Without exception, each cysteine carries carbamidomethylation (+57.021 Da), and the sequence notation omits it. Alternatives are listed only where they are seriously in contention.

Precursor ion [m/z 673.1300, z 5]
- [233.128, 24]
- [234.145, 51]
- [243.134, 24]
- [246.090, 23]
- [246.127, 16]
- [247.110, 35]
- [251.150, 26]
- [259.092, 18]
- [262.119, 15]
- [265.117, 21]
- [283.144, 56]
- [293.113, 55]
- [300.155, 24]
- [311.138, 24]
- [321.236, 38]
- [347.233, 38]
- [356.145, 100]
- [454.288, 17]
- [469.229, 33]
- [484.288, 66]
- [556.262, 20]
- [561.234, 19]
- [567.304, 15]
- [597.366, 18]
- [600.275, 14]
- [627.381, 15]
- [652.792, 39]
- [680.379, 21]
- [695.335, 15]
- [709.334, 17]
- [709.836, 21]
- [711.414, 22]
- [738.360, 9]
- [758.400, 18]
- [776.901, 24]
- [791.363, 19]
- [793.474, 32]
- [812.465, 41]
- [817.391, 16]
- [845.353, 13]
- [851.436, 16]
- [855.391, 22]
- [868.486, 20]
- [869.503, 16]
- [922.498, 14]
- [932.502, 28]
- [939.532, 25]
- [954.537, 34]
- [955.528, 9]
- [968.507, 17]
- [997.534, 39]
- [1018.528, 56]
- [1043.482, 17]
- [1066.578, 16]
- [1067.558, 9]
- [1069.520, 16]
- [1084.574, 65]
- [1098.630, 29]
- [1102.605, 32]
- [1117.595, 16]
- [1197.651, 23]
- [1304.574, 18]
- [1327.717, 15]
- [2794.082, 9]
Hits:
1. KMGEDMHTIGFGIYEVPEELSGQTNIHLSK at M+1 (high, 90%)
Elemental formula: C147H230N38O48S2
Calculated mass: 3359.6166 Da
Cleavages seen: 14 of 29
Protein: Calpain-2 catalytic subunit (CAPN2, P17655)
Species: Homo sapiens
Measured neutral mass: 3360.614 Da (M+1 peak)
Order not fixed by the main ion series: K1-D5, M6-G12, Y14-E15, P17-E19, G22-Q23, S29-K30
Annotation: [(234.145, "y2"), (262.119, "GFG internal"), (347.233, "y3"), (356.145, "PEE internal"), (469.229, "PEEL internal"), (484.288, "y4"), (556.262, "PEELS internal"), (561.234, "b5"), (597.366, "y5"), (652.792, "b12^2+"), (709.334, "b13^2+"), (709.836, "b13^2+ iso1"), (711.414, "y6"), (776.901, "y14^2+"), (812.465, "y7"), (855.391, "b15^2+"), (997.534, "y9"), (1067.558, "y10-17"), (1084.574, "y10"), (1197.651, "y11"), (1304.574, "b12")]

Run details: The sample is from Homo sapiens. The sample: material: eutopic endometrial stromal cells; clinical group: control (no endometriosis); method: SILAC spike-in standard, Q Exactive LC-MS/MS. Digestion enzyme: trypsin. The fragmentation method was HCD.